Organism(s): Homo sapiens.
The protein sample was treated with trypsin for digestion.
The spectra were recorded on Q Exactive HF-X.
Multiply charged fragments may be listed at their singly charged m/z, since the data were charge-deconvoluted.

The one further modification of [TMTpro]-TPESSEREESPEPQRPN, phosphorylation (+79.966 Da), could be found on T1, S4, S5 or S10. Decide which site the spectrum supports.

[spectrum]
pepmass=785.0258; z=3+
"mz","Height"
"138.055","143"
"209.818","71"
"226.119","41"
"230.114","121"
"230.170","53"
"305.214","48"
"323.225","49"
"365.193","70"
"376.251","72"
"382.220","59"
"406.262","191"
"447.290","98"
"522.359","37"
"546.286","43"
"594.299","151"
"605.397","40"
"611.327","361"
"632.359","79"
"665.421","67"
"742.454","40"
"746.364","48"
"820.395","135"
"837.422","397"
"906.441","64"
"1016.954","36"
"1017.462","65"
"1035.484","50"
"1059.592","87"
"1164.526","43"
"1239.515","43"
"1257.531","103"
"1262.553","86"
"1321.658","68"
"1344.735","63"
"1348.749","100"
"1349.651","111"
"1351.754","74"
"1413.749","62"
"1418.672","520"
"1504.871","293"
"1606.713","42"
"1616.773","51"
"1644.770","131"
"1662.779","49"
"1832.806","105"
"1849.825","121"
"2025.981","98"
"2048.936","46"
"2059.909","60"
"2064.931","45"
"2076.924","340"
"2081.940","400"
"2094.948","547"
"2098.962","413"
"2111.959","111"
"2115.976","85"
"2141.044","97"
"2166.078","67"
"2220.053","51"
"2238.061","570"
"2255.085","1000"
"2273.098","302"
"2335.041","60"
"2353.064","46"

With the modification on S10 there is a fit to b7++ at 546.286 and b9 at 1349.651; with it on S5 there is not. What is seen for b7++ at 546.286 and b9 at 1349.651 fits S10 and does not fit S4. The evidence from b1 at 406.262, b3 at 632.359 and b9 at 1349.651 fits S10 and not T1. The modification sits at S10, so the peptide is [TMTpro]-TPESSEREES[Phospho]PEPQRPN.

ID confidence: 99%
What each peak is:
mz,ion
230.114,y2
305.214,tag ion
382.220,internal PQR
406.262,b1
546.286,b7++
594.299,y5-NH3
611.327,y5
632.359,b3
820.395,y7-NH3
837.422,y7
906.441,y8-H3PO4
1035.484,y9-H3PO4
1164.526,y10-H3PO4
1321.658,a9
1349.651,b9
1418.672,b10-H3PO4
1644.770,b12-H3PO4
1849.825,y16-H3PO4
2025.981,b15-H3PO4
2353.064,precursor